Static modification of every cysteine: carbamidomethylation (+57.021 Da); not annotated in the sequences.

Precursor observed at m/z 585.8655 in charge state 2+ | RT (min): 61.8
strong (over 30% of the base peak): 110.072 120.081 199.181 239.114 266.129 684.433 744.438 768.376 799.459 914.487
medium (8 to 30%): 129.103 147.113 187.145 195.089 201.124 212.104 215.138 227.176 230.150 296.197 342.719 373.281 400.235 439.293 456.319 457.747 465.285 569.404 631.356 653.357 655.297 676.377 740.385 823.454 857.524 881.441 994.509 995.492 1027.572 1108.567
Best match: LSLLLSGPRSK [85%]
Mods: none
Chemical formula: C52H95N15O15
Monoisotopic mass: 1169.7132 Da
Order not shown by the fragments: L1-S2, S6-G7, P8-S10
What each peak is:
  129.103 y(1)-H2O
  147.113 y(1)
  201.124 b(2)
  296.197 b(3)-H2O
  631.356 y(6)
  684.433 b(7)
  744.438 y(7)
  857.524 y(8)

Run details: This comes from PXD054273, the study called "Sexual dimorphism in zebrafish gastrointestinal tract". The biological source of the sample is Danio rerio. Conditions of this sample: material: gastrointestinal tract. Enzymatic digestion was performed using trypsin. Which instrument and fragmentation? Q Exactive HF and HCD.